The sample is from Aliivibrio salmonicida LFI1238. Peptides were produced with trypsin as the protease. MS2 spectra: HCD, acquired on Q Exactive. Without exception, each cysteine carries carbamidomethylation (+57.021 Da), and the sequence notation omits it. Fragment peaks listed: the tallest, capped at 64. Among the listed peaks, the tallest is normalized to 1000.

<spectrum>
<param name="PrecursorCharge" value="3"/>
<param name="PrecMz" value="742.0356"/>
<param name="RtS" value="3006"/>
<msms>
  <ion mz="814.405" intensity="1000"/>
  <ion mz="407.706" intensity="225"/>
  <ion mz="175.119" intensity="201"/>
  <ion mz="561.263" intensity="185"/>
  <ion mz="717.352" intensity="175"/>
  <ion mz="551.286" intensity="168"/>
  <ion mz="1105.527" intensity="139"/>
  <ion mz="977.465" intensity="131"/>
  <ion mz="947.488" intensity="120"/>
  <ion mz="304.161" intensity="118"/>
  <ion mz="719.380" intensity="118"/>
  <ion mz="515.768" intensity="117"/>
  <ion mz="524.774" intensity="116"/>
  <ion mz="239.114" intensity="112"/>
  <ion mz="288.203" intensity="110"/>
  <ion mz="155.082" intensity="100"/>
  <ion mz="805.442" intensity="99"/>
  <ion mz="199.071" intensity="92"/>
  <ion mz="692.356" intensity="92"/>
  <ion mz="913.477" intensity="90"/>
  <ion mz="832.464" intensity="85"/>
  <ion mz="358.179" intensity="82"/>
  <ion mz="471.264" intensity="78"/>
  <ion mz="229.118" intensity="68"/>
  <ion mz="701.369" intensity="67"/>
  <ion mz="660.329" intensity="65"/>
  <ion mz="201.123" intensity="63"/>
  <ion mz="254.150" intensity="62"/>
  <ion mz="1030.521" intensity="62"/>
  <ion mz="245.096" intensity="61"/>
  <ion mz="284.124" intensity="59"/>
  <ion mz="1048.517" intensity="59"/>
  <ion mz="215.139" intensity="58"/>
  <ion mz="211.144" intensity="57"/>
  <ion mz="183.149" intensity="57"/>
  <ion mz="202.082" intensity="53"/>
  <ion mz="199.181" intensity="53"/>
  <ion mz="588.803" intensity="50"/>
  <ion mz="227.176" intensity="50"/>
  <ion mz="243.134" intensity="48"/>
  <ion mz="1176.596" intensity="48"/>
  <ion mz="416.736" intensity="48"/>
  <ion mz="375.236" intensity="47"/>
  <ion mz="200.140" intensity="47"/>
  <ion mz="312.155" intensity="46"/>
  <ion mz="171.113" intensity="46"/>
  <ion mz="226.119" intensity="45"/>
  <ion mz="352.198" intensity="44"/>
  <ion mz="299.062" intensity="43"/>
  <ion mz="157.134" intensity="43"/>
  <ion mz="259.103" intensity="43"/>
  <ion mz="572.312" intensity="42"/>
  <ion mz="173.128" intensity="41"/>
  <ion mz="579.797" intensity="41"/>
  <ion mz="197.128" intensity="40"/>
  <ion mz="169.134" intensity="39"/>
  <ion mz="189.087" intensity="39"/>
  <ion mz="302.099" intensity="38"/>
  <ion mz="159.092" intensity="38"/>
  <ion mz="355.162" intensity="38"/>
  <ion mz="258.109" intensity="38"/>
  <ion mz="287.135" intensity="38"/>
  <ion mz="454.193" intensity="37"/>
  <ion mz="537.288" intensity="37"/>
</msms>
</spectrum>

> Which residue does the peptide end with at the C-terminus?
Arginine [R].

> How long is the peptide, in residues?
21 residues.

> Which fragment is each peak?
m/z 175.12: y1 +R
m/z 304.16: y2 +E
m/z 561.26: y5 +GAE
m/z 660.33: y6 +V
m/z 717.35: y7 +G
m/z 814.41: y8 +P
m/z 407.71: y8^2
m/z 977.47: y9 +Y
m/z 1105.53: y11 +GA
m/z 245.10: b2 +M(+15.99)P
m/z 358.18: b3 +I
m/z 471.26: b4 +I
m/z 572.31: b5 +T
m/z 719.38: b6 +F
m/z 832.46: b7 +I
m/z 947.49: b8 +D
m/z 1176.60: b11 +TAG
m/z 287.14: y2-NH3
m/z 701.37: b6-H2O
m/z 1030.52: b9-H2O
m/z 155.08: int(PG)
m/z 183.15: int(PI-CO)
m/z 197.13: int(IT-H2O)
m/z 199.18: int(II-CO)
m/z 201.12: int(ID-CO)
m/z 211.14: int(PI)
m/z 215.14: int(IT)
m/z 227.18: int(II)
m/z 229.12: int(ID)
m/z 254.15: int(PGV)
m/z 258.11: int(GAE)

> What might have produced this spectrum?
M(+15.99)PIITFIDTAGAYPGVGAEER [confident]